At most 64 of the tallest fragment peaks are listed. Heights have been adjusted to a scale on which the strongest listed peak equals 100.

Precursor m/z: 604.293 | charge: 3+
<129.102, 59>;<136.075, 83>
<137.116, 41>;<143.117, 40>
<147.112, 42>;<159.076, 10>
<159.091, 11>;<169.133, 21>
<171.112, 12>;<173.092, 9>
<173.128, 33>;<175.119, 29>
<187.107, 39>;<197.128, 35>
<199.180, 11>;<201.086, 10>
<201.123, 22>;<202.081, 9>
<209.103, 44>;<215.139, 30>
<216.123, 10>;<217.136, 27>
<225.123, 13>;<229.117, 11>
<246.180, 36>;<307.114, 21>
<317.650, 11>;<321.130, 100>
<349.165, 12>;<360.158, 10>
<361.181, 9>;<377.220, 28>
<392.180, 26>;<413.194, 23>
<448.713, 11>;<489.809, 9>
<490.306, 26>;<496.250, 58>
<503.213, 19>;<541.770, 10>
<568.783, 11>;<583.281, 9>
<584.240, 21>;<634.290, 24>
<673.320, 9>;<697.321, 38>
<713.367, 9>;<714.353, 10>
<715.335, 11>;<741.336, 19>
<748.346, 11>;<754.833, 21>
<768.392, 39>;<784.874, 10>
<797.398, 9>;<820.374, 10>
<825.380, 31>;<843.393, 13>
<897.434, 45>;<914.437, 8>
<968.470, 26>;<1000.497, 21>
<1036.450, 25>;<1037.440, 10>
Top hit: ELDRSNQAEYDLMVK, 99%
Theoretical neutral mass: 1809.8567 Da; Matched intensity: 46%; Bond coverage: 9 of 14; Protein: Protocadherin Fat 1 (FAT1, Q14517); Position in protein: 1624-1638; Protein's organism: Homo sapiens; Stretches of unproven order: E1-L2, D3-N6, Y10-D11
Identified fragments: {"y1": 147.112, "y2": 246.180, "y3": 377.220, "y4": 490.306, "y6": 768.392, "y7": 897.434, "y8": 968.470, "y13^2": 784.874, "b6": 715.335, "b7": 843.393, "b8": 914.437, "y1-H2O": 129.102, "b2-H2O": 225.123, "b4-H2O": 496.250, "b5-H2O": 583.281, "b6-H2O": 697.321, "b6-H2O^2": 349.165, "b7-H2O": 825.380, "b7-H2O^2": 413.194, "b8-H2O^2": 448.713, "a2": 215.139, "internal DLM": 360.158, "internal YDL": 392.180, "immonium Y": 136.075}

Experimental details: Origin (species): Homo sapiens. Sample conditions: strain: MDA-MB-231; material: conditioned medium (secretome); method: SILAC, Q Exactive. Protein cleavage by trypsin. Peptides were fragmented with HCD.